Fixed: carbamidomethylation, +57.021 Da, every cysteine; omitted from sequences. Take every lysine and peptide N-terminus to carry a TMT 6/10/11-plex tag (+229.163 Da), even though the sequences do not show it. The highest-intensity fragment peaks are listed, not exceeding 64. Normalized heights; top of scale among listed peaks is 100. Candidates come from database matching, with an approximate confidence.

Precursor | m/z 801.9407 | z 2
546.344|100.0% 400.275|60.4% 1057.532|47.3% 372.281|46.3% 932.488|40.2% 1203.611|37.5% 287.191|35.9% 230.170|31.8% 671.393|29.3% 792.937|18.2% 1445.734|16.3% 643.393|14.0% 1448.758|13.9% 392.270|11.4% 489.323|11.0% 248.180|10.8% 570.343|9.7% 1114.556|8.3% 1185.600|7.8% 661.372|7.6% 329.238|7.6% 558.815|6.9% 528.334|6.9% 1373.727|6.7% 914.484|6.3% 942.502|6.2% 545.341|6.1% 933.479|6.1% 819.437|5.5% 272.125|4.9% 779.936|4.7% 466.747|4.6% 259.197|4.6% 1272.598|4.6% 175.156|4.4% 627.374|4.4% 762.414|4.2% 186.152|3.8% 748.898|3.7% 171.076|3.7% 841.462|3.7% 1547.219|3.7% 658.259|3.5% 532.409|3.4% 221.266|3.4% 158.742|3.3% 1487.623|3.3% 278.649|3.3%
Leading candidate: GLP[Oxidation]GTP[Oxidation]GTDGP[Oxidation]K
Probability: 0.75
Ion assignments: 171.076 -> internal-P[Oxidation]G; 230.170 -> whole tag; 259.197 -> a1; 272.125 -> internal-P[Oxidation]GT; 287.191 -> b1; 372.281 -> a2; 400.275 -> b2; 466.747 -> y7 2+; 489.323 -> y2; 528.334 -> y3-H2O; 546.344 -> y3; 570.343 -> b4; 643.393 -> a5; 661.372 -> y4; 671.393 -> b5; 762.414 -> y5; 792.937 -> precursor-H2O 2+; 819.437 -> y6; 841.462 -> b7; 914.484 -> y7-H2O; 932.488 -> y7; 942.502 -> b8; 1057.532 -> b9; 1114.556 -> b10; 1185.600 -> y10-H2O; 1203.611 -> y10

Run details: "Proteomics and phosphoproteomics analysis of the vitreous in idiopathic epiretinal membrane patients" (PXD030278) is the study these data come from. Taxon: Homo sapiens. Conditions of this sample: material: vitreous humor. For digestion, trypsin was used. Fragment spectra were generated by HCD and measured on Orbitrap Exploris 480.